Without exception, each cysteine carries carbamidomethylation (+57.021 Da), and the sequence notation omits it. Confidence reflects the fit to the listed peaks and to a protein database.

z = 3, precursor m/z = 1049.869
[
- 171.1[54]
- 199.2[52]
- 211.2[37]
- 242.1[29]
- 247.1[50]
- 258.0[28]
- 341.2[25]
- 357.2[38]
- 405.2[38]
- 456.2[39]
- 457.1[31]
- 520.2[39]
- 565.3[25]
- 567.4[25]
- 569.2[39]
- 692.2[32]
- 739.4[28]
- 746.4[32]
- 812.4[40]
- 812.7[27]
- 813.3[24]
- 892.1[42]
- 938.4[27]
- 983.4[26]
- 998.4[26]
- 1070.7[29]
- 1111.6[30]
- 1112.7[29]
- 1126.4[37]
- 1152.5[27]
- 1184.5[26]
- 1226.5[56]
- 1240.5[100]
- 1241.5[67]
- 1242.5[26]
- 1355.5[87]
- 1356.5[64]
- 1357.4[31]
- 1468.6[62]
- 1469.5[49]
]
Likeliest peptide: VVEQLKPLLDKGDMIIDGGNSLYEDTER
Confidence: 90%
Mods: none
Elemental formula: C136H223N35O48S
Calculated monoisotopic mass: 3146.5805 Da
Share of listed intensity explained: 56%
Bond coverage: 12 of 27
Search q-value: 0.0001
Organism: Trichodesmium erythraeum
Observed mass: 3146.585 Da
Residues the ladder does not order: E3-Q4, P7-I15, N20-L22, Y23-E24, T26-R28
Ions assigned: y3 405.2, y4 520.2, y6 812.4, y9 1126.4, y11 1240.5, y12 1355.5, y13 1468.6, y22^2 1226.5, b2 199.2, b4 456.2, b5 569.2, b18^2 983.4, a2 171.1, y18-17^2 or y18-18^2 998.4, y11 M+1 1241.5, y12 M+1 1356.5, y13 M+1 1469.5

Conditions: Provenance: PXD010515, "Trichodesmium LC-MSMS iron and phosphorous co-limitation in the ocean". The sample under study is from Trichodesmium erythraeum IMS101. Recorded for this sample: strain: IMS101. enzyme=trypsin. Acquisition was done on Orbitrap Fusion. Low-resolution MS/MS; allow 0.5 m/z on fragment masses.